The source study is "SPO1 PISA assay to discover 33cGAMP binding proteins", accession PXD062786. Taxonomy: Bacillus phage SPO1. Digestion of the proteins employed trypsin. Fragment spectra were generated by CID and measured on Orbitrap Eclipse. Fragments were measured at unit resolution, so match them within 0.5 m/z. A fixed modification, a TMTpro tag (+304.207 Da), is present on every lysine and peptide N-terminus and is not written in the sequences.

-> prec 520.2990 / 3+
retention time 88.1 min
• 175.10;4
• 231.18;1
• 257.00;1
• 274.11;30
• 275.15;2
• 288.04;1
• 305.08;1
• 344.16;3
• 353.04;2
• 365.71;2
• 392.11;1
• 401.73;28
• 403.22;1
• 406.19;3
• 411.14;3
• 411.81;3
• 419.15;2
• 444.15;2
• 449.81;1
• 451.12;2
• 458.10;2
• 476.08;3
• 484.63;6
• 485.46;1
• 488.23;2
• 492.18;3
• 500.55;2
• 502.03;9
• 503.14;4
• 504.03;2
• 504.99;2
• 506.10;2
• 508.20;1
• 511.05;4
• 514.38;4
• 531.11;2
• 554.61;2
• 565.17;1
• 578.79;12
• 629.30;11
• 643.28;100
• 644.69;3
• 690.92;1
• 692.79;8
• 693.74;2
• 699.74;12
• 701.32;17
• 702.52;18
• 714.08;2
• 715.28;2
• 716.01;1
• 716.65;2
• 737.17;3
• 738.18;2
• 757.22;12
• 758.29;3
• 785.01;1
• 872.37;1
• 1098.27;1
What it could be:
- RPEDIIQEVR (very strong)
Theoretical neutral mass: 1557.8799 Da; Error: -3.1 ppm; Explained intensity: 56%; Bond coverage: 5 of 9; Order not shown by the fragments: R1-E3, I5-Q7
Fragment ions: [(175.10, "y_1"), (274.11, "y_2"), (757.22, "y_6"), (344.16, "b_3^2"), (401.73, "b_4^2"), (578.79, "b_7^2"), (643.28, "b_8^2"), (692.79, "b_9^2"), (492.18, "y_8-H2O^2"), (758.29, "y_6 M+1")]